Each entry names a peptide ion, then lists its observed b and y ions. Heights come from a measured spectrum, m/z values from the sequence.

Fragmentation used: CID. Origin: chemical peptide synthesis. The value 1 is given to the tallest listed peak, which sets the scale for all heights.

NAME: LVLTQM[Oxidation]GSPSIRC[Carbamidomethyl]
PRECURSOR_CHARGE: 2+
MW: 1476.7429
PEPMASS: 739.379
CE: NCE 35
(213.160,0.050) [b2+]
(326.244,0.190) [b3+]
(335.150,0.300) [y2+]
(388.690,0.060) [y7++]
(427.292,0.090) [b4+]
(526.237,0.100) [y9++]
(555.350,0.040) [b5+]
(576.760,0.360) [y10++]
(632.318,1.000) [y5+]
(633.302,0.760) [y11++]
(650.358,0.400) [b12++]
(682.837,0.230) [y12++]
(702.385,0.360) [b6+]
(719.350,0.270) [y6+]
(759.407,0.050) [b7+]
(776.372,0.270) [y7+]
(846.439,0.440) [b8+]
(923.407,0.210) [y8+]
(1051.466,0.130) [y9+]
(1143.608,0.110) [b11+]
(1152.514,0.130) [y10+]
(1299.709,0.070) [b12+]
//

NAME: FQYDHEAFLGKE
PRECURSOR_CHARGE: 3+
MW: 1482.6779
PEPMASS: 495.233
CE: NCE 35
(148.060,0.043) [y1+]
(276.134,0.300) [b2+]
(297.168,0.029) [y5++]
(333.177,0.129) [y3+]
(346.145,0.029) [b5++]
(410.667,0.114) [b6++]
(439.198,0.029) [b3+]
(446.261,0.300) [y4+]
(465.738,0.100) [y8++]
(519.719,0.043) [b8++]
(523.251,0.114) [y9++]
(554.225,0.029) [b4+]
(576.261,0.057) [b9++]
(593.329,0.157) [y5+]
(604.783,1.000) [y10++]
(664.366,0.100) [y6+]
(668.820,0.343) [b11++]
(691.283,0.029) [b5+]
(793.409,0.043) [y7+]
(891.363,0.029) [b7+]
(1038.432,0.029) [b8+]
(1151.516,0.014) [b9+]
//

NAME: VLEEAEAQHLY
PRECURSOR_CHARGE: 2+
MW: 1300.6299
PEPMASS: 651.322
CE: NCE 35
(213.160,0.240) [b2+]
(295.165,0.180) [y2+]
(342.202,0.160) [b3+]
(416.203,0.020) [y7++]
(432.224,0.950) [y3+]
(471.245,0.240) [b4+]
(480.725,0.010) [y8++]
(504.243,0.550) [b9++]
(542.282,0.400) [b5+]
(545.246,0.300) [y9++]
(560.283,0.690) [y4+]
(601.788,0.160) [y10++]
(631.320,1.000) [y5+]
(671.325,0.390) [b6+]
(742.362,0.430) [b7+]
(760.362,0.720) [y6+]
(831.400,0.620) [y7+]
(870.420,0.570) [b8+]
(960.442,0.490) [y8+]
(1007.479,0.430) [b9+]
(1089.485,0.750) [y9+]
(1120.563,0.190) [b10+]
(1202.569,0.030) [y10+]
//

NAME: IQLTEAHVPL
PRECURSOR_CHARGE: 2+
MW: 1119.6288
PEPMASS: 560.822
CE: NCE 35
(229.155,0.480) [y2+]
(242.150,0.520) [b2+]
(328.223,0.050) [y3+]
(355.234,0.180) [b3+]
(397.214,0.020) [b7++]
(440.250,0.020) [y8++]
(446.748,0.080) [b8++]
(456.282,0.040) [b4+]
(465.282,0.040) [y4+]
(495.274,0.140) [b9++]
(504.280,0.130) [y9++]
(536.319,0.130) [y5+]
(585.324,0.050) [b5+]
(656.361,0.020) [b6+]
(665.362,0.090) [y6+]
(766.409,0.400) [y7+]
(793.420,0.070) [b7+]
(879.493,1.000) [y8+]
(892.489,0.720) [b8+]
(1007.552,0.030) [y9+]
//

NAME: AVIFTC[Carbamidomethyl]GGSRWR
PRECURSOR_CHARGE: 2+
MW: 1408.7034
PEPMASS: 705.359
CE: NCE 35
(284.197,0.551) [b3+]
(359.691,0.102) [y6++]
(361.198,0.633) [y2+]
(431.265,0.224) [b4+]
(439.706,0.102) [y7++]
(490.230,0.265) [y8++]
(517.299,0.122) [y3+]
(525.263,0.061) [b10++]
(532.313,0.143) [b5+]
(563.764,0.592) [y9++]
(604.331,0.184) [y4+]
(618.303,0.122) [b11++]
(620.306,1.000) [y10++]
(661.353,0.367) [y5+]
(669.840,0.306) [y11++]
(692.344,0.102) [b6+]
(718.374,0.245) [y6+]
(749.365,0.061) [b7+]
(806.387,0.082) [b8+]
(878.405,0.367) [y7+]
(893.419,0.061) [b9+]
(979.453,0.286) [y8+]
(1049.520,0.857) [b10+]
(1126.521,0.245) [y9+]
(1235.599,0.633) [b11+]
(1239.605,0.061) [y10+]
//

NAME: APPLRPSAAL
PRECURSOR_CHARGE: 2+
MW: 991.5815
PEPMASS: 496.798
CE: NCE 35
(169.097,0.150) [b2+]
(203.139,0.020) [y2+]
(266.150,0.010) [b3+]
(379.234,0.030) [b4+]
(395.732,0.030) [b8++]
(412.753,0.280) [y8++]
(431.251,0.400) [b9++]
(458.261,0.130) [y5+]
(461.279,0.530) [y9++]
(535.335,0.130) [b5+]
(614.362,0.040) [y6+]
(727.446,0.030) [y7+]
(790.457,0.050) [b8+]
(824.499,1.000) [y8+]
(861.494,0.050) [b9+]
//

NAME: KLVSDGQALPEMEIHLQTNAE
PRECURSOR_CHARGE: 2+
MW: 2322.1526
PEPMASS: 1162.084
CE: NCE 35
(543.314,0.130) [b5+]
(562.247,0.030) [y5+]
(600.335,0.020) [b6+]
(675.331,0.030) [y6+]
(728.394,0.060) [b7+]
(799.431,0.100) [b8+]
(812.390,0.150) [y7+]
(824.922,0.040) [b15++]
(881.464,0.050) [b16++]
(912.515,0.650) [b9+]
(925.474,0.100) [y8+]
(945.493,0.130) [b17++]
(991.960,0.010) [y18++]
(996.017,0.050) [b18++]
(1009.568,0.020) [b10+]
(1053.038,0.180) [b19++]
(1054.516,0.070) [y9+]
(1088.557,0.310) [b20++]
(1098.036,0.050) [y20++]
(1138.610,0.080) [b11+]
(1185.557,0.050) [y10+]
(1269.651,0.060) [b12+]
(1314.599,0.020) [y11+]
(1398.693,0.100) [b13+]
(1411.652,1.000) [y12+]
(1511.777,0.170) [b14+]
(1524.736,0.140) [y13+]
(1595.773,0.080) [y14+]
(1648.836,0.100) [b15+]
(1761.920,0.110) [b16+]
(1780.853,0.210) [y16+]
(1889.979,0.010) [b17+]
(1982.912,0.040) [y18+]
//